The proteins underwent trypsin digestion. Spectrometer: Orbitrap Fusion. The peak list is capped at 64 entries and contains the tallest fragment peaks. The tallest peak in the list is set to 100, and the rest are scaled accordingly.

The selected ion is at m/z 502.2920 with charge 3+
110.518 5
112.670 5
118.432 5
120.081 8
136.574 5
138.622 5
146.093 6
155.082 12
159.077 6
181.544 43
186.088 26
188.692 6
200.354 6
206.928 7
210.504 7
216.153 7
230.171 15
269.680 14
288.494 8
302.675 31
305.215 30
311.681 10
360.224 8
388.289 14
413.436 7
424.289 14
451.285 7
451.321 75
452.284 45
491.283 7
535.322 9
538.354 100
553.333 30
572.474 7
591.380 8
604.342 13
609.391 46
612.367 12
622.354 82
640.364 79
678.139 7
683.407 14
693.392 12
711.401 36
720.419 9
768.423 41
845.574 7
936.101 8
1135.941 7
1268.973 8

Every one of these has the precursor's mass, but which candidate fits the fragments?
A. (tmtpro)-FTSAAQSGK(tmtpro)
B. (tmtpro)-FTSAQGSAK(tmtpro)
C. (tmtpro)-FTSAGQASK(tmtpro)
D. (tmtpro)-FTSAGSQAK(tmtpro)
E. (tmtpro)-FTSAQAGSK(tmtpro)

Chosen: C ((tmtpro)-FTSAGQASK(tmtpro)).

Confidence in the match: 99%
Annotation: 451.321 y1 +K(tmtpro); 538.354 y2 +S; 269.680 y2^2+; 609.391 y3 +A; 452.284 b1 +(tmtpro)-F; 553.333 b2 +T; 640.364 b3 +S; 711.401 b4 +A; 768.423 b5 +G; 591.380 y3-H2O; 720.419 y4-NH3; 360.224 y4-H2O^2+; 535.322 b2-H2O; 622.354 b3-H2O; 693.392 b4-H2O; 424.289 a1; 612.367 a3; 683.407 a4; 159.077 int(SA); 186.088 int(GQ); 120.081 immonium F; 305.215 whole tag